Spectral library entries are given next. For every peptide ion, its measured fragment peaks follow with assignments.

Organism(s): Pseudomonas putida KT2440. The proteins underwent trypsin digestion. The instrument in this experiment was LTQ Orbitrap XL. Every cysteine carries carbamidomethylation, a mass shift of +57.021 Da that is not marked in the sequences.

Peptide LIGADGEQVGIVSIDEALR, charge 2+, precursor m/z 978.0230
175.118 24 y1
199.180 207 a2
227.174 94 b2
284.196 79 b3
430.155 22 internal-DGEQ
488.279 85 y4
603.307 108 y5
784.373 20 b8
803.423 345 y7
902.490 380 y8
1015.582 83 y9
1072.595 999 y10
1171.664 334 y11
1299.724 198 y12
1485.795 152 y14
1486.778 54
1600.798 123 y15
1728.871 90 y17
Match confidence: 0.99

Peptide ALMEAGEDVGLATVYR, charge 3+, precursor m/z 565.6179
120.081 29
136.075 97 immonium Y
143.118 110 internal-GL-28
157.133 397 a2
159.091 267
171.113 29 internal-GL
173.128 290
175.118 181 y1
185.128 272 b2
235.105 65
261.090 129 internal-ME
302.095 28 internal-GED
321.155 96 y2-17
332.126 72 internal-MEA
338.180 194 y2
437.250 272 y3
445.211 58 b4
535.924 28
536.253 32
538.297 784 y4
591.323 32 y5-18
609.333 999 y5
722.414 124 y6
734.855 28
735.344 30
761.433 64 y7-18
779.441 704 y7
817.341 115 b8
Match confidence: 0.99

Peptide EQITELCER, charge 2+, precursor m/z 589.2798
84.045 167 immonium E-18
86.097 999 immonium L/I
102.055 178 a1
110.071 47
129.066 192
129.102 196
147.077 44
147.112 155
175.119 460 y1
240.098 399 b2-18
258.108 398 b2
272.172 50
338.133 98
464.190 113 y3
493.749 46
577.276 347 y4
578.262 309
580.771 443 prec-17^2
693.318 396
706.319 242 y5
807.364 792 y6
903.451 183
920.451 400 y7
Match confidence: 0.99

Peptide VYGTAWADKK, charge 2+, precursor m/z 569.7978
84.081 47 immonium K-17
110.071 268
129.102 168 y1-18
136.075 786 immonium Y
147.113 28 y1
175.118 143
212.103 102
235.082 189
235.143 999 a2
252.108 215
263.139 199 b2
275.207 185 y2
520.266 170 y9^2
647.352 101 y5
718.389 64 y6
728.334 60
858.447 22 y8-18
876.455 758 y8
1008.442 219
1039.513 149 y9
Match confidence: 0.99